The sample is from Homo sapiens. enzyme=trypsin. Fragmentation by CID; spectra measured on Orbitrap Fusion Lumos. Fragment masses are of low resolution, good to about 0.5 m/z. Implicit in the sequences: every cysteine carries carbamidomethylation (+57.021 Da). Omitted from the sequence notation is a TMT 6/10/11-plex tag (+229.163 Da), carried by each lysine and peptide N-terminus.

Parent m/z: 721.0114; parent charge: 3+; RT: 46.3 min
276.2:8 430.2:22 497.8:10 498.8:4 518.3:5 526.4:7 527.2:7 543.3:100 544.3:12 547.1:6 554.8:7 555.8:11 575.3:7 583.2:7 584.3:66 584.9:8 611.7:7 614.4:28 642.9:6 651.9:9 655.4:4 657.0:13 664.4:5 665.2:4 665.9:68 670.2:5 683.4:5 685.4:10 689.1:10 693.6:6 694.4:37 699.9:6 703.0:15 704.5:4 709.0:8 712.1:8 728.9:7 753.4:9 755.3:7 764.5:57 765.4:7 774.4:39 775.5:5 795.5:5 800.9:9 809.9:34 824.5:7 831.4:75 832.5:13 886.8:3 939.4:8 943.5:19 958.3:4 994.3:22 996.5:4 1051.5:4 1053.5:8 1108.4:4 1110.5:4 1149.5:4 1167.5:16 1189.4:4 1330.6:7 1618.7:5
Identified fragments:
- y2, 276.2
- b2, 430.2
- y9²⁺, 497.8
- y5, 543.3
- y5 M+1, 544.3
- y11²⁺, 554.8
- b10²⁺, 555.8
- y12²⁺, 583.2
- b11²⁺, 584.3
- y13²⁺, 611.7
- y6, 614.4
- b12-H2O²⁺, 657.0
- b12²⁺, 665.9
- b13-H2O²⁺, 685.4
- b13²⁺, 694.4
- b5, 753.4
- y7, 774.4
- y7 M+1, 775.5
- b15-H2O²⁺, 800.9
- b15²⁺, 809.9
- b6, 824.5
- y8, 831.4
- y8 M+1, 832.5
- b7, 939.4
- b18²⁺, 943.5
- b19²⁺ or y9, 994.3
- b8, 996.5
- y10, 1051.5
- b9, 1053.5
- y11, 1108.4
- b10, 1110.5
- b11-H2O, 1149.5
- b11, 1167.5
- b12, 1330.6
- b15, 1618.7
Best candidate: AEPPEADGGGGYGCAPGLTR [near certain, 99%]
Mods: only the fixed ones
Formula: C88[13C]4H142N25[15N]O32S
Calculated monoisotopic mass: 2160.0109 Da
Precursor error: +0.7 ppm
Intensity explained: 75%
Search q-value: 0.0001
From protein: Krueppel-like factor 2 (KLF2, Q9Y5W3)